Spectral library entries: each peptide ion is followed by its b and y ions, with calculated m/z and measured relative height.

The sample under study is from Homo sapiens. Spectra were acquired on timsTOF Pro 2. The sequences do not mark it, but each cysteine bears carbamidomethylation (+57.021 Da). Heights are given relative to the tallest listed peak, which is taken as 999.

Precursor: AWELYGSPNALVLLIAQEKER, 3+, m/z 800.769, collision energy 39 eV
387.166;282 = b3
432.257;999 = y3
500.250;229 = b4
689.358;336 = y5
760.395;328 = y6
797.470;397 = y14^2
869.497;579 = y16^2
873.479;221 = y7
951.028;320 = y17^2
986.563;290 = y8
1007.570;427 = y18^2
1072.092;244 = y19^2
1099.647;496 = y9
1198.715;198 = y10
1311.799;175 = y11
1496.880;76 = y13

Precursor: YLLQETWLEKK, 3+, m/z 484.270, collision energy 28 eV
275.208;248 = y2
277.155;80 = b2
390.239;181 = b3
404.250;208 = y3
517.334;999 = y4
587.827;87 = y9^2
647.340;275 = b5
804.461;248 = y6
933.504;268 = y7
1061.563;154 = y8
1174.647;188 = y9

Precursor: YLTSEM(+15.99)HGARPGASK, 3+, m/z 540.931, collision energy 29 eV
277.155;344 = b2
305.182;304 = y3
440.741;293 = y9^2
459.256;436 = y5
465.234;253 = b4
514.259;258 = y10^2
578.780;350 = y11^2
615.357;270 = y6
622.296;166 = y12^2
658.806;247 = b12^2
672.820;999 = y13^2
686.394;138 = y7
729.362;276 = y14^2
743.416;379 = y8
880.475;235 = y9
1027.510;195 = y10

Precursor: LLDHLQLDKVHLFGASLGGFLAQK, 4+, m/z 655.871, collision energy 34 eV
346.208;437 = y3
459.293;446 = y4
592.345;252 = b5
663.382;97 = y6
720.404;504 = y7
920.520;204 = y9
1076.610;999 = b9
1425.821;320 = b12

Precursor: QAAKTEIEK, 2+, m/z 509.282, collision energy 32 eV
276.155;482 = y2
389.239;603 = y3
500.283;482 = b5
518.282;999 = y4
619.330;792 = y5
629.325;930 = b6
818.462;500 = y7